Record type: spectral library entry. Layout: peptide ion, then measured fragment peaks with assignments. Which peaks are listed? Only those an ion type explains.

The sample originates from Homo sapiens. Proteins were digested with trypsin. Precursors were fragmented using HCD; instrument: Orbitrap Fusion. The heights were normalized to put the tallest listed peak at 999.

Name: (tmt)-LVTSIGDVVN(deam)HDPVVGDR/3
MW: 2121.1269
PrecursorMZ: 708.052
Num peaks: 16
110.071 373 imm. H
175.119 242 y(1)
230.170 537 whole tag
343.255 164 b(1)
442.323 152 b(2)
447.724 105 y(8)(2+)
630.403 239 b(4)
642.357 999 y(6)
740.898 235 b(12)(2+)
741.397 245 b(12)(2+)+i
757.382 170 y(7)
894.443 145 y(8)
915.536 584 b(7)
1009.466 224 y(9)
1014.606 200 b(8)
1228.692 194 b(10)
Posterior probability: 0.99

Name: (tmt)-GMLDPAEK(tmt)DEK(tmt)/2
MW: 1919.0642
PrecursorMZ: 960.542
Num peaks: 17
230.170 290 whole tag
287.191 48 b(1)
376.275 107 y(1)
390.238 54 a(2)
418.232 100 b(2)
505.318 266 y(2)
531.317 89 b(3)
637.872 706 y(7)(2+)
646.343 986 b(4)
708.384 81 b(9)(2+)
770.425 72 internal PAEK(tmt)D
943.474 40 b(7)
951.538 66 parent-18(2+)
977.603 81 y(4)
1274.735 999 y(7)
1389.767 89 y(8)
1415.765 140 b(9)
Posterior probability: 0.99

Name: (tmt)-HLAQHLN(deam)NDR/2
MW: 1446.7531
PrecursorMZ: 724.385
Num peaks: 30
175.119 375 y(1)
230.170 329 whole tag
290.146 38 y(2)
339.234 107 a(1)
367.229 358 b(1)
387.162 63 y(3)-17
404.188 999 y(3)
408.737 53 b(5)(2+)
480.313 232 b(2)
501.205 45 y(4)-18
502.187 51 y(4)-17
519.216 383 y(4)
522.792 43 b(7)(2+)
551.350 197 b(3)
632.300 73 y(5)
637.326 38 b(9)(2+)
651.414 49 a(4)
679.409 279 b(4)
715.380 111 parent-18(2+)
715.875 236 parent-17(2+)
769.359 107 y(6)
788.474 88 a(5)
816.469 243 b(5)
897.417 70 y(7)
901.558 56 a(6)
929.553 158 b(6)
968.454 240 y(8)
1044.580 452 b(7)
1081.539 260 y(9)
1273.643 184 b(9)
Posterior probability: 0.99

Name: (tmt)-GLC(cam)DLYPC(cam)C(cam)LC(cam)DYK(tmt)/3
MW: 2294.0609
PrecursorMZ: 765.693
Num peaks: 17
136.076 480 imm. Y
230.096 135 internal PC(cam)-28
230.170 326 whole tag
258.090 192 internal PC(cam)
376.276 459 y(1)
418.122 164 internal PC(cam)C(cam)
539.340 419 y(2)
654.366 349 y(3)
672.801 231 y(8)(2+)
675.335 999 b(4)
788.416 993 b(5)
814.396 544 y(4)
923.486 284 a(6)
927.480 261 y(5)
951.481 959 b(6)
1087.510 206 y(6)
1344.594 302 y(8)
Posterior probability: 0.99

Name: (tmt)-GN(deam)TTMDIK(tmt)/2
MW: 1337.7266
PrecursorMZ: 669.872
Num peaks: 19
230.170 429 whole tag
287.192 62 b(1)
376.275 298 y(1)
402.218 339 b(2)
489.360 743 y(2)
503.267 76 b(3)
576.317 36 a(4)
604.315 98 b(4)
604.387 113 y(3)
660.867 127 parent-18(2+)
661.360 146 parent-17(2+)
707.360 46 a(5)
735.354 85 b(5)
735.427 99 y(4)
836.478 85 y(5)
850.382 999 b(6)
937.523 219 y(6)
963.463 151 b(7)
1052.550 44 y(7)
Posterior probability: 0.99